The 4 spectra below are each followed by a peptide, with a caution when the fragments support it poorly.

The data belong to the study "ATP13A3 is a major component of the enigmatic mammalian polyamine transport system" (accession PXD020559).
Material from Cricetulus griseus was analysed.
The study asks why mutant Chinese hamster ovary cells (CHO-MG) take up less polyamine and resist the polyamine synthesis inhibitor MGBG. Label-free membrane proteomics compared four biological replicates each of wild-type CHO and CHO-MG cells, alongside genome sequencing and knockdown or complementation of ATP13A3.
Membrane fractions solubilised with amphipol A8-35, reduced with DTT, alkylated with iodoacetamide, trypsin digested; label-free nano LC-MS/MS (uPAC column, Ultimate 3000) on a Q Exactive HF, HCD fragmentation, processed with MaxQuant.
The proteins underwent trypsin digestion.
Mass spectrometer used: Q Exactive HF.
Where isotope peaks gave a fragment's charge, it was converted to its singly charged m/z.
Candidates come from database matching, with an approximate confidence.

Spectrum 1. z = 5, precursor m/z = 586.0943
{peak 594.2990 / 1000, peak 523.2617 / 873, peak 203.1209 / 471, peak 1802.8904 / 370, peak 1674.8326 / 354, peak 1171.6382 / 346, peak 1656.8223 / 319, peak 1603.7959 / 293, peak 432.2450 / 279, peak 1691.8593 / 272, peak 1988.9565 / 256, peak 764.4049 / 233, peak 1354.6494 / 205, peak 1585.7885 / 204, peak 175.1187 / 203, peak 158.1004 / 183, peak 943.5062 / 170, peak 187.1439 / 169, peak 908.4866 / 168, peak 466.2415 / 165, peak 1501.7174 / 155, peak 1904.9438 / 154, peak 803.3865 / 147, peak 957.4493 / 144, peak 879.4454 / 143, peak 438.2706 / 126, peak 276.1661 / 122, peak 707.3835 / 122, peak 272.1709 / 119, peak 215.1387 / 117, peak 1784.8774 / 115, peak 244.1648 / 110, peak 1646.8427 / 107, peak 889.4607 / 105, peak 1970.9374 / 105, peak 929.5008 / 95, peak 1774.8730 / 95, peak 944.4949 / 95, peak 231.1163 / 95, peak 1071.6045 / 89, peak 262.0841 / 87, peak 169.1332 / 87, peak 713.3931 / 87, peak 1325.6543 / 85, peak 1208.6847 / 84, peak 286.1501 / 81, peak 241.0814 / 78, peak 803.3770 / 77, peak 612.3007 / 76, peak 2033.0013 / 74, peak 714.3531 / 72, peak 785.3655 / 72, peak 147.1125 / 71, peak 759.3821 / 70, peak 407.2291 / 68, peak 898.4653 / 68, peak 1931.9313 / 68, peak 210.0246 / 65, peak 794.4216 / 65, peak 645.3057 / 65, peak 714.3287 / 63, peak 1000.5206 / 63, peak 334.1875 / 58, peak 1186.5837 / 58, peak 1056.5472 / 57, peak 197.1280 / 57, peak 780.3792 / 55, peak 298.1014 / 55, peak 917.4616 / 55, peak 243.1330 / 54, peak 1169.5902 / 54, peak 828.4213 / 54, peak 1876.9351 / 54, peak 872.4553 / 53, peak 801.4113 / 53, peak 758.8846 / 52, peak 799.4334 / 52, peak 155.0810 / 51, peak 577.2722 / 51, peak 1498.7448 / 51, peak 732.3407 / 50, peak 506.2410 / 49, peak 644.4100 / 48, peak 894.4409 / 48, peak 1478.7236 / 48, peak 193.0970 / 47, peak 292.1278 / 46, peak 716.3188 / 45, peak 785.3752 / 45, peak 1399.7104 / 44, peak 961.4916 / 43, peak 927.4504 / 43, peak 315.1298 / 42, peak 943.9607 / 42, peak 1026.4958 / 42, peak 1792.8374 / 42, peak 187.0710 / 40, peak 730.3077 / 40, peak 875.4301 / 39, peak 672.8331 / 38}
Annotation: [(175.1187, "y1"), (203.1209, "a2"), (231.1163, "b2"), (286.1501, "y2-NH3"), (292.1278, "int(AGY)"), (315.1298, "int(QEG)"), (334.1875, "int(PVH)"), (466.2415, "y3"), (506.2410, "y4-NH3"), (523.2617, "y4"), (577.2722, "y5-NH3"), (594.2990, "y5"), (645.3057, "int(PVHSSH)"), (707.3835, "y6"), (764.4049, "y7"), (889.4607, "y16-H2O++"), (898.4653, "y16++"), (917.4616, "b17++"), (1904.9438, "b18"), (2033.0013, "b19")]
Putative peptide: MVPVHSSHSAPIRPSYSAQEGLAGYQR isolated at M+1
Match probability: 98%

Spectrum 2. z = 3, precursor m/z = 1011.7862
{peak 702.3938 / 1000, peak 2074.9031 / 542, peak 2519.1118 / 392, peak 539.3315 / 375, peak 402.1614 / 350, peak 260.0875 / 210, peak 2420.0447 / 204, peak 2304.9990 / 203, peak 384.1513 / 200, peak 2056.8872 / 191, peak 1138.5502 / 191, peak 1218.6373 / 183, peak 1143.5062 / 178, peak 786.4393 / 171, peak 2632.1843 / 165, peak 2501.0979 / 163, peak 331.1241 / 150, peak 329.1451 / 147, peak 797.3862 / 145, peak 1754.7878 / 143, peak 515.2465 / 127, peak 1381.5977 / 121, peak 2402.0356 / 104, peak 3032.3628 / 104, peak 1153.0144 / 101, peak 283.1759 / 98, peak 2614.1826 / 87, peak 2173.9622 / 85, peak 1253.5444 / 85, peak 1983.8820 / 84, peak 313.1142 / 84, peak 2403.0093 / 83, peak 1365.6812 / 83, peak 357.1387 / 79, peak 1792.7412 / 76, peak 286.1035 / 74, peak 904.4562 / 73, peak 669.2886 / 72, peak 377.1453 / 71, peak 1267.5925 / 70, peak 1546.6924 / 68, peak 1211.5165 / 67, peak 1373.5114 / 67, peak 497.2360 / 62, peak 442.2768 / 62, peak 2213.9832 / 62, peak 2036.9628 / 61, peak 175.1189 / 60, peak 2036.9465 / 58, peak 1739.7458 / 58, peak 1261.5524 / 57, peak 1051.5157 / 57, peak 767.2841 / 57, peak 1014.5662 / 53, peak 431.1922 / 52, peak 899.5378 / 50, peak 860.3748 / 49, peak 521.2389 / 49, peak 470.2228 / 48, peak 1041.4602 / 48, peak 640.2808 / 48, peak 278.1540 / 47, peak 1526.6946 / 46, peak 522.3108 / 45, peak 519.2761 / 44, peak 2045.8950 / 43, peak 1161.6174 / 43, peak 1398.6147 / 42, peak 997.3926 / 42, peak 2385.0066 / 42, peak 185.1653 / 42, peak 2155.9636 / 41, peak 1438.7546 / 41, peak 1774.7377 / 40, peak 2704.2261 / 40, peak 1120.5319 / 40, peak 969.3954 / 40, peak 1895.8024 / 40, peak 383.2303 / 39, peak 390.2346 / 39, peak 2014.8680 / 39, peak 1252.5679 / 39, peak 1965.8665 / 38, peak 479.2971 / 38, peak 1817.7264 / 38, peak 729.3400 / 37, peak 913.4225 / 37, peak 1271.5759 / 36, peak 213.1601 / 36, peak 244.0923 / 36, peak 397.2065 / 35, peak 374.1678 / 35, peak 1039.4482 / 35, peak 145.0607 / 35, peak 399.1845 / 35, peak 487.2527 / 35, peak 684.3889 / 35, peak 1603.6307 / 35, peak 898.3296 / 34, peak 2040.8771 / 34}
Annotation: -
Putative peptide: no peptide assigned

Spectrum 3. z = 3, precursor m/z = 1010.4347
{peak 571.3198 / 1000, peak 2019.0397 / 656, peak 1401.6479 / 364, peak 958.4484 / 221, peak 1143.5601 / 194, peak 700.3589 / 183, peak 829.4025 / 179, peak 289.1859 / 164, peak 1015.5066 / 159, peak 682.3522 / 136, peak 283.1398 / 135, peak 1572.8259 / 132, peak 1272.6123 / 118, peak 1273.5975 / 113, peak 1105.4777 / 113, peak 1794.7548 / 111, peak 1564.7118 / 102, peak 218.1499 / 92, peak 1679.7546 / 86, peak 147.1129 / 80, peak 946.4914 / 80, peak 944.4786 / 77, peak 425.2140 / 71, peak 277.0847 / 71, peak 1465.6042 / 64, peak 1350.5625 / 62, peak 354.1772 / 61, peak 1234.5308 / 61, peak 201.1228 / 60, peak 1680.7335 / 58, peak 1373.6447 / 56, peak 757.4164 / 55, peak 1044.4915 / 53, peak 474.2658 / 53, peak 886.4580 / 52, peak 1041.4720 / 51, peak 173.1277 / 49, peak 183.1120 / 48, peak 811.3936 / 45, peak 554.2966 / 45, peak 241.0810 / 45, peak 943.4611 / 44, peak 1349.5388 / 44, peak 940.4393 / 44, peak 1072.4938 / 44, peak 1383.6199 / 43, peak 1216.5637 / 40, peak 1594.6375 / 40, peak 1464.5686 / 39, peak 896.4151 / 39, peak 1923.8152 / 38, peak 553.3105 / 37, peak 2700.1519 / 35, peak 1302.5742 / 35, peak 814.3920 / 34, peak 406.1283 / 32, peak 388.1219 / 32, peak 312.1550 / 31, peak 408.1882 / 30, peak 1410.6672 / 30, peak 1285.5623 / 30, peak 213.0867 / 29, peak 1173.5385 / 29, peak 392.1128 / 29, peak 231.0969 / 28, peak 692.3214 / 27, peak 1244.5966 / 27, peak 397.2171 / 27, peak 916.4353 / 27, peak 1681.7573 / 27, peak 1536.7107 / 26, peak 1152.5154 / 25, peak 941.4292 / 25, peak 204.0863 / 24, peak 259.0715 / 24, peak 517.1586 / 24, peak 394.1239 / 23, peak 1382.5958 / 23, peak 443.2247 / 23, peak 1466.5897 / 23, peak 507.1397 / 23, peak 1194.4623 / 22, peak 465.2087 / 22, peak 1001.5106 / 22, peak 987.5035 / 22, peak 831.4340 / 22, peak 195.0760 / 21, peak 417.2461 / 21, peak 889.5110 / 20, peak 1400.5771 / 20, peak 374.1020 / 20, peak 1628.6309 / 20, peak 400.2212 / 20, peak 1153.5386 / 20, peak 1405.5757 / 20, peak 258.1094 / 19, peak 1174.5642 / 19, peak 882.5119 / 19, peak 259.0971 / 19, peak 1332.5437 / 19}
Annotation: [(147.1129, "y1"), (173.1277, "a2"), (183.1120, "b2-H2O"), (201.1228, "b2"), (213.0867, "int(TE-H2O)"), (218.1499, "y2"), (231.0969, "int(TE)"), (258.1094, "int(EQ)"), (277.0847, "int(EM[+15.9949])"), (283.1398, "int(PGQ)"), (289.1859, "y3"), (312.1550, "b3-H2O"), (354.1772, "int(PGQA)"), (374.1020, "int(DEM[+15.9949]-H2O)"), (392.1128, "int(DEM[+15.9949])"), (394.1239, "int(YDD)"), (400.2212, "y4-NH3"), (406.1283, "int(EM[+15.9949]E)"), (417.2461, "y4"), (425.2140, "int(PGQAA)"), (474.2658, "y5"), (507.1397, "int(DDEM[+15.9949])"), (554.2966, "y6-NH3"), (571.3198, "y6"), (682.3522, "y7-H2O"), (692.3214, "b12-H2O++"), (700.3589, "y7"), (757.4164, "b7"), (811.3936, "y8-H2O"), (829.4025, "y8"), (886.4580, "b8"), (940.4393, "y9-H2O"), (941.4292, "y9-NH3"), (958.4484, "y9"), (987.5035, "a9"), (1015.5066, "b9"), (1105.4777, "y10"), (1143.5601, "b10"), (1234.5308, "y11"), (1272.6123, "b11"), (1332.5437, "y12-NH3"), (1349.5388, "y12"), (1373.6447, "a12"), (1383.6199, "b12-H2O"), (1400.5771, "y13-CH4SO"), (1401.6479, "b12"), (1405.5757, "y24-H2O++"), (1464.5686, "y13"), (1536.7107, "a13"), (1564.7118, "b13"), (1679.7546, "b14"), (1794.7548, "b15"), (1923.8152, "b16")]
Putative peptide: VTEGTIREEQEEYDDEM[+15.9949]EEEPGQAAK isolated at M+1
Match probability: 99%

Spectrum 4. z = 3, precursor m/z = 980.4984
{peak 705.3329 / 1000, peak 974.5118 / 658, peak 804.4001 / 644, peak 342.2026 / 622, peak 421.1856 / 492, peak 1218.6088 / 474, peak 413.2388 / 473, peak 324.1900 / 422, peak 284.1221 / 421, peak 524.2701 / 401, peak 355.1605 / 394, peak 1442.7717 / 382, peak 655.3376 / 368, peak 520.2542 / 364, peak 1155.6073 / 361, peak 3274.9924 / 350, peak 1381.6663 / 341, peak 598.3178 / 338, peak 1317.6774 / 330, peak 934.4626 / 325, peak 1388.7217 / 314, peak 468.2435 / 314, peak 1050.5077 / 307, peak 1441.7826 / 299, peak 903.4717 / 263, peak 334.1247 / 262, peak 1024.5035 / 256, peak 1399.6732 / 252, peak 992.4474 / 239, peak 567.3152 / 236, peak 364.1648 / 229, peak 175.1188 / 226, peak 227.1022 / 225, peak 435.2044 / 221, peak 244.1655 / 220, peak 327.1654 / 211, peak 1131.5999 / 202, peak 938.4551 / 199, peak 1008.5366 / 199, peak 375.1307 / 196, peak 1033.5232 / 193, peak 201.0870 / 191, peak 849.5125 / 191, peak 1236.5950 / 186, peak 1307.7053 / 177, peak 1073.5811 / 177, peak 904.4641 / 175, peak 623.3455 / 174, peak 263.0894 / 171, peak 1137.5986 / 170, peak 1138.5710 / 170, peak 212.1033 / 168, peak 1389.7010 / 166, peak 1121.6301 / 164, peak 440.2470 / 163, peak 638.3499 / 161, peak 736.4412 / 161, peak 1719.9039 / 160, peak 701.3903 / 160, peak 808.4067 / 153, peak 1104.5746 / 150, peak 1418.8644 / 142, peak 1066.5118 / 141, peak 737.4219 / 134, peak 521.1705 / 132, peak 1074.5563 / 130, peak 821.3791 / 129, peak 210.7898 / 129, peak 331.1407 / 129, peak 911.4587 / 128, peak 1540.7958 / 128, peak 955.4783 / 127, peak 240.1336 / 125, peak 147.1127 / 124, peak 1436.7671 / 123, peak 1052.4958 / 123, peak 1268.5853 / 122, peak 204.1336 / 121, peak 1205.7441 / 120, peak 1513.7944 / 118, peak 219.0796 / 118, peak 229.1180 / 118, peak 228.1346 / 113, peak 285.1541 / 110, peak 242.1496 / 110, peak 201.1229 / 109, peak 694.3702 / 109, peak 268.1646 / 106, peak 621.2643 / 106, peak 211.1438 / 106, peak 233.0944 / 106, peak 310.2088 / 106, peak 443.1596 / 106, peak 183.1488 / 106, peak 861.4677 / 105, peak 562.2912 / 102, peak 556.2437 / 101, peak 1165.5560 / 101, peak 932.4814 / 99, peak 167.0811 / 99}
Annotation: [(147.1127, "y1"), (204.1336, "y2"), (242.1496, "int(GAL)"), (284.1221, "int(PEG)"), (285.1541, "int(GIN)"), (355.1605, "int(PEGA)"), (364.1648, "y3"), (421.1856, "y4"), (468.2435, "int(PEGAL)"), (520.2542, "y5"), (524.2701, "int(PPTLN[+0.9840])"), (567.3152, "int(PEGALV)"), (705.3329, "y7"), (804.4001, "y8"), (903.4717, "y9"), (938.4551, "b9"), (974.5118, "y10"), (1052.4958, "b10"), (1073.5811, "y11"), (1268.5853, "b12-H2O"), (1381.6663, "b13-H2O"), (1399.6732, "b13"), (1540.7958, "y16")]
Putative peptide: DEPPTLN[+0.9840]GINFSIPEGALVAVVGQVGC[+57.0215]GK
Match probability: 80%